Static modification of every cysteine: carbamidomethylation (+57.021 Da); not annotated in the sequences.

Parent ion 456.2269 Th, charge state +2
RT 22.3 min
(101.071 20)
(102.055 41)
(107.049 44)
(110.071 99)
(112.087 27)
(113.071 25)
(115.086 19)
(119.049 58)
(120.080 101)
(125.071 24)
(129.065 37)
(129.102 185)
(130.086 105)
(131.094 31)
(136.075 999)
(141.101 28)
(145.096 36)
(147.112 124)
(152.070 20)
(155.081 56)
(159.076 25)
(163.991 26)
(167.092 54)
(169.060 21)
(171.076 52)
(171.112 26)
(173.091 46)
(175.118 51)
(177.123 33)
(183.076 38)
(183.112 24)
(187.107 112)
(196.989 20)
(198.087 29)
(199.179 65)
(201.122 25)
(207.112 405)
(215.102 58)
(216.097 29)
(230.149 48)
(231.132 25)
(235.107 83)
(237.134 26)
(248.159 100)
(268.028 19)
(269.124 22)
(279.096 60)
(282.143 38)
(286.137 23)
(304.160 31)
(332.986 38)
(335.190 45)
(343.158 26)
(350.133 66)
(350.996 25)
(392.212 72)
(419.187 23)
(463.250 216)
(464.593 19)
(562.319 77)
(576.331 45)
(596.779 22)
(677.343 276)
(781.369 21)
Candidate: AYDVAGSTK
Confidence: 99%
Mass error: -0.4 ppm
Intensity explained: 70%
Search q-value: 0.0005
Residues the ladder does not order: A1-Y2
Fragment assignments: {"internal AG-CO": 101.07, "internal AG": 129.07, "y1-H2O": 129.10, "y1-NH3": 130.09, "imm(Y)": 136.08, "y1": 147.11, "internal VA": 171.11, "internal DV-CO": 187.11, "internal AGS-H2O": 198.09, "a2": 207.11, "internal DV": 215.10, "internal AGS": 216.10, "y2-H2O": 230.15, "y2-NH3": 231.13, "b2": 235.11, "y2": 248.16, "internal YD": 279.10, "internal DVA": 286.14, "y3": 335.19, "internal DVAG": 343.16, "b3": 350.13, "y4": 392.21, "y5": 463.25, "y6": 562.32, "y7": 677.34}

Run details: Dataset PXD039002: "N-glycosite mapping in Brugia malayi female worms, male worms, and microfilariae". The sample was obtained from Brugia malayi. Sample conditions: material: microfilariae; time: microfilariae; treatment: PNGase F deglycosylation in 18O water; extract: total tryptic peptides (no enrichment). Proteins were digested with trypsin. Run on Q Exactive, fragmented with HCD.